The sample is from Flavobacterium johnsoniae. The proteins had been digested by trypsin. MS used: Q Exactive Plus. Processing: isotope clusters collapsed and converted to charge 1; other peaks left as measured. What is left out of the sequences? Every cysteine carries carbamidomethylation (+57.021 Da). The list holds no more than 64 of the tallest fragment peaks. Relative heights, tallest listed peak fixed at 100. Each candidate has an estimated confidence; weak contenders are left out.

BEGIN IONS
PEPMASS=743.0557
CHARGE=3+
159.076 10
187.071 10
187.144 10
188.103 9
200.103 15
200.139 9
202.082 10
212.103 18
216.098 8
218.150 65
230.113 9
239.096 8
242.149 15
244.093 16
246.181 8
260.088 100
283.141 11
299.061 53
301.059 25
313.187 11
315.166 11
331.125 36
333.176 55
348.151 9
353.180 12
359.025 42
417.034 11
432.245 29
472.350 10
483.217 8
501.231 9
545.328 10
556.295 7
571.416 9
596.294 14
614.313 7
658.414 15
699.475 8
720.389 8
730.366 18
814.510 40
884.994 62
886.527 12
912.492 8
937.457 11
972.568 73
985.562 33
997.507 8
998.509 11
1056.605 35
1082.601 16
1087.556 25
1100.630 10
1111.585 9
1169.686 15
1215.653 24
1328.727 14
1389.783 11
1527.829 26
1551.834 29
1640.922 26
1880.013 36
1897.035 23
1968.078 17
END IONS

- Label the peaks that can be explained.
  159.08 is DA-CO internal | 187.07 is DA internal | 200.10 is AQ internal | 200.14 is y2-H2O | 216.10 is EN-CO internal | 218.15 is y2 | 242.15 is QL internal | 244.09 is EN internal | 260.09 is b3 | 313.19 is LAQ internal | 315.17 is y3-H2O | 331.13 is b4 | 333.18 is y3 | 432.25 is y4 | 545.33 is y5 | 658.41 is y6 | 720.39 is y13-NH3++ | 884.99 is y17++ | 1087.56 is y10 | 1215.65 is y11 | 1527.83 is y14 | 1640.92 is y15 | 1880.01 is y18-NH3 | 1897.04 is y18 | 1968.08 is y19

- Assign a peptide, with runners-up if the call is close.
  #1 SGDAQGALAQLKDAENLIVN[Deamidated]AK | 99%

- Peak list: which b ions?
  b3 and b4.

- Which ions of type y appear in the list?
  y2, y3, y4, y5, y6, y10, y11, y14, y15, y17, y18 and y19.

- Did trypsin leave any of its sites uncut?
  n = 1; after K12.

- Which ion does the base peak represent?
  m/z 260.088: b3, the first 3 residues (SGD), charge 1+.